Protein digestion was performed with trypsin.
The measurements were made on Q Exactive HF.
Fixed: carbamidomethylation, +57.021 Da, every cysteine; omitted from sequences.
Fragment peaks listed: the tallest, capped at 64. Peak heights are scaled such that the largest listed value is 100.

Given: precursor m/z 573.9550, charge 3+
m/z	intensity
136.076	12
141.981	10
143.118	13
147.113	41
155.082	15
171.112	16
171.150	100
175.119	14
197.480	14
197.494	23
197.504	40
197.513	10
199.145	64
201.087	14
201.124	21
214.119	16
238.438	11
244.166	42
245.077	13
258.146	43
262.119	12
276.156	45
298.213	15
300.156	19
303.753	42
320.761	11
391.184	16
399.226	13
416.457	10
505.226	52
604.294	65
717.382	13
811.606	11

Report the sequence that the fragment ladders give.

Precursor record: m/z 573.9550 | charge 3+ | neutral mass 1718.843 Da.

y series | from C-terminus | start H2O + H+ (19.018):
y1 147.113: +128.095 = K
y2 276.156: +129.043 = E
y3 391.184: +115.028 = D
y4 505.226: +114.042 = N
y5 604.294: +99.068 = V
y6 717.382: +113.088 = L/I
Step from the last y ion to MH+: 1002.47 = an unresolved gap

The b series is read from the N-terminus and starts from a proton (1.007):
b2 199.145: +198.138 = possibly V + V
b3 298.213: +99.068 = V

The complement of y 717.382 lies 705.26 from b 298.213: an unresolved gap

Reading, N- to C-terminus: [198.138]V[705.26]LVNDEK (unresolved stretches are given as masses). L stands for leucine or isoleucine, which have the same mass.

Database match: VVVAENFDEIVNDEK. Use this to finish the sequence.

198.138 = VV (calculated 198.137)
705.26 = AENFDE (calculated 705.261)
Its calculated mass is 1718.836 Da, and the precursor gives 1718.843.

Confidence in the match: 0.99
Marked peaks: 147.113 [y1]; 276.156 [y2]; 391.184 [y3]; 505.226 [y4]; 604.294 [y5]; 717.382 [y6]; 199.145 [b2]; 298.213 [b3]; 258.146 [y2-H2O]; 171.150 [a2]; 143.118 [int. VA-CO]; 171.112 [int. VA]; 201.087 [int. AE]; 214.119 [int. VN]; 245.077 [int. DE]; 262.119 [int. NF]; 300.156 [int. VAE]; 399.226 [int. VVAE]